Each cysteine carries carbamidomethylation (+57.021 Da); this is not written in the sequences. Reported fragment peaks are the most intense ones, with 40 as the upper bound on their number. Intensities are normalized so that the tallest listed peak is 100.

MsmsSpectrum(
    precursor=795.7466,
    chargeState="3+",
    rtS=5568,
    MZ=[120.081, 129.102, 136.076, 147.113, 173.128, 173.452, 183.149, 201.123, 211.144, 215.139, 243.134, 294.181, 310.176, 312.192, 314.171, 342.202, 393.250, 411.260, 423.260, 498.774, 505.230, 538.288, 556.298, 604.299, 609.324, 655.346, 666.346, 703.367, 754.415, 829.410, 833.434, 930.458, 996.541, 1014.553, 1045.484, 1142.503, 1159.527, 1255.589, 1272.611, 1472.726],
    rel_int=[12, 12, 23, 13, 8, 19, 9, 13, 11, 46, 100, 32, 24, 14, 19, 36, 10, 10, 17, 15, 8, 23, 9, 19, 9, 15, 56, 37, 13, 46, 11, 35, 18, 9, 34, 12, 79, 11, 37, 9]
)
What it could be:
1. LEVVDFPLTVINDTYGADLYK (prob. 0.99)
Formula: C111H169N23O35; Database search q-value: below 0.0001; Order not shown by the fragments: L1-E2, V4-D5, P7-L8
Assignments: 147.11 = y(1)+ | 310.18 = y(2)+ | 423.26 = y(3)+ | 538.29 = y(4)+ | 609.32 = y(5)+ | 666.35 = y(6)+ | 829.41 = y(7)+ | 930.46 = y(8)+ | 1045.48 = y(9)+ | 1159.53 = y(10)+ | 1272.61 = y(11)+ | 1472.73 = y(13)+ | 243.13 = b(2)+ | 342.20 = b(3)+ | 556.30 = b(5)+ | 703.37 = b(6)+ | 1014.55 = b(9)+ | 129.10 = y(1)-H2O+ | 1142.50 = y(10)-NH3+ | 1255.59 = y(11)-NH3+ | 996.54 = b(9)-H2O+ | 215.14 = a(2)+ | 173.13 = internal-TV-CO | 183.15 = internal-PL-CO | 201.12 = internal-TV | 211.14 = internal-PL | 294.18 = internal-PLT-H2O | 312.19 = internal-PLT | 314.17 = internal-VVD | 411.26 = internal-PLTV | 120.08 = F immonium | 136.08 = Y immonium

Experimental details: Species in the dataset: Sulfurospirillum multivorans and Sulfurospirillum cavolei NBRC 109482. Proteins were digested with trypsin. Mass spectrometer: Orbitrap Fusion. Fragmentation method: HCD.